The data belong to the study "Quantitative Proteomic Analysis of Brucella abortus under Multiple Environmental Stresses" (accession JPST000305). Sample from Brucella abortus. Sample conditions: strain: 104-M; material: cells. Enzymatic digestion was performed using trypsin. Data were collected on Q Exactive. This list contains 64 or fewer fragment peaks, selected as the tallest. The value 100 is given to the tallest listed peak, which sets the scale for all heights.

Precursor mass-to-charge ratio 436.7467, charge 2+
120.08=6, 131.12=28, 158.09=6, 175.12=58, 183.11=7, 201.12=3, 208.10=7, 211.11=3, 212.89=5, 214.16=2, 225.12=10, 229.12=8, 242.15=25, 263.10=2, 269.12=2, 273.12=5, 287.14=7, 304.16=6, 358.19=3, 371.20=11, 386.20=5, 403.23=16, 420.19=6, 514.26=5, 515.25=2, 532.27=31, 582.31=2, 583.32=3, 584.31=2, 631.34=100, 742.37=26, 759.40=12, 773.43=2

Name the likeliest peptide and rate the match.
LQVEVER - 99%

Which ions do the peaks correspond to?
158.09: y1-NH3, 175.12: y1, 201.12: VE-CO internal, 211.11: VE-H2O internal, 214.16: a2, 225.12: b2-NH3, 229.12: VE internal, 242.15: b2, 287.14: y2-NH3, 304.16: y2, 371.20: y6-H2O++, 386.20: y3-NH3, 403.23: y3, 514.26: y4-H2O, 515.25: y4-NH3, 532.27: y4, 631.34: y5, 742.37: y6-NH3, 759.40: y6

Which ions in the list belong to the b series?
b2.

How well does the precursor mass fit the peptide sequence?
That is an error of +2.9 ppm, since the calculated m/z is 436.7454.

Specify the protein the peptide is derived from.
ManA, mannose-6-phosphate isomerase (manA, Q57EJ1), residues 8 to 14.

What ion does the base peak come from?
What appears at m/z 631.34 is y5, namely the last 5 residues (VEVER), charge 1+.